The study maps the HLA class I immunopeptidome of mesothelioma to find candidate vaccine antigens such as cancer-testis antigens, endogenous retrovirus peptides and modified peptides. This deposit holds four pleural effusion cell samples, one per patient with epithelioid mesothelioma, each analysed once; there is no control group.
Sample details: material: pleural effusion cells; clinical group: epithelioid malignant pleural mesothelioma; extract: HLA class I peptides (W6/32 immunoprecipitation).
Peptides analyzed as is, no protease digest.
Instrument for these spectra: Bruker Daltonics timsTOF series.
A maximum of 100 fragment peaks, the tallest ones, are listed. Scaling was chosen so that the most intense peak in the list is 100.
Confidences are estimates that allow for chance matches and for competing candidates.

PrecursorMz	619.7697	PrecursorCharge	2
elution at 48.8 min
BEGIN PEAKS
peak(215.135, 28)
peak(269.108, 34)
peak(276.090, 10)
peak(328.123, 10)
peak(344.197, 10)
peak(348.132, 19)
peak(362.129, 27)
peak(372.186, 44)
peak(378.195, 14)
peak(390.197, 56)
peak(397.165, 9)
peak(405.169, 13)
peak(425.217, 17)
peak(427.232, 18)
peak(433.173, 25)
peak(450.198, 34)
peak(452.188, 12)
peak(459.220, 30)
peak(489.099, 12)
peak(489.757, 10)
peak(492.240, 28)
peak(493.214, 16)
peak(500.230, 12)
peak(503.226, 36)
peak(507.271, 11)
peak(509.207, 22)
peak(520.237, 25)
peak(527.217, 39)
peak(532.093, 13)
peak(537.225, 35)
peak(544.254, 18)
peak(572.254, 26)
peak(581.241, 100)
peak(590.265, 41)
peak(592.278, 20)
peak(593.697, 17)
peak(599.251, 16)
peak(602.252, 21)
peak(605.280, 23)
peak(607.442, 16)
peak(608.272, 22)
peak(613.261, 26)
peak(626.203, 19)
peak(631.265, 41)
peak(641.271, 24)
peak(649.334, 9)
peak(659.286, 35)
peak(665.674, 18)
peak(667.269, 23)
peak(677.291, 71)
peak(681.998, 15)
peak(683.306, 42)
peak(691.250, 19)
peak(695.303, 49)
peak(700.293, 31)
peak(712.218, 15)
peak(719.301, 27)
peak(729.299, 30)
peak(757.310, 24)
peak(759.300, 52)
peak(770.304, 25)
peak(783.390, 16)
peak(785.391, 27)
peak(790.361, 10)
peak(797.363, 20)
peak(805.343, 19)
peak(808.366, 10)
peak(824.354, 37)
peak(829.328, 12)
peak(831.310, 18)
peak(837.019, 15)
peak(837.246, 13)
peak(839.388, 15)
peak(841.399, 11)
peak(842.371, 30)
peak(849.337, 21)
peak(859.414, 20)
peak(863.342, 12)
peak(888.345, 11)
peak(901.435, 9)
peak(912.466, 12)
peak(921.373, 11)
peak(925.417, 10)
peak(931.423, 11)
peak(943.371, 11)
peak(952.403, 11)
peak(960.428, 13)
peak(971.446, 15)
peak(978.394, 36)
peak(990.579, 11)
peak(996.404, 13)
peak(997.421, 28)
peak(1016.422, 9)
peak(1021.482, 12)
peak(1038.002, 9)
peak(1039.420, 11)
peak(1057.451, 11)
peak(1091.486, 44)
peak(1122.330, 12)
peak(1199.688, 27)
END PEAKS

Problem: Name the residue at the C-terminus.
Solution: Tyrosine [Y].

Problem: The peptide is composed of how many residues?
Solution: Peptide length = 10 residues.

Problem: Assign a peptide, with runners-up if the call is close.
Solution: ELFMSSFQSY
Reliability: confident
Runners-up: none

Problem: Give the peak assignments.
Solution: b6-H2O (677.291) | b3 (390.197) | b6 (695.303) | b3-H2O (372.186) | y9-H2O (1091.486) | b5-H2O (590.265) | y5 (631.265) | y4-NH3 (527.217) | b7-H2O (824.354) | y8-H2O (978.394) | b4-H2O (503.226) | y2 (269.108) | internal SSFQ (450.198) | y6-H2O (700.293) | b7 (842.371) | a2 (215.135) | y5-H2O (613.261) | b5 (608.272) | y7 (849.337) | y7-H2O (831.310) | y8 (996.404) | b9 (1057.451) | b9-H2O (1039.420) | b8-H2O (952.403) | y3 (397.165)

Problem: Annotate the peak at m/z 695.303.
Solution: m/z 695.303 corresponds to b6, i.e. the first 6 residues (ELFMSS), charge 1+.

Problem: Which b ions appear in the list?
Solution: b3, b5, b6, b7 and b9.

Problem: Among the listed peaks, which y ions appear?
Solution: y2, y3, y5, y7 and y8.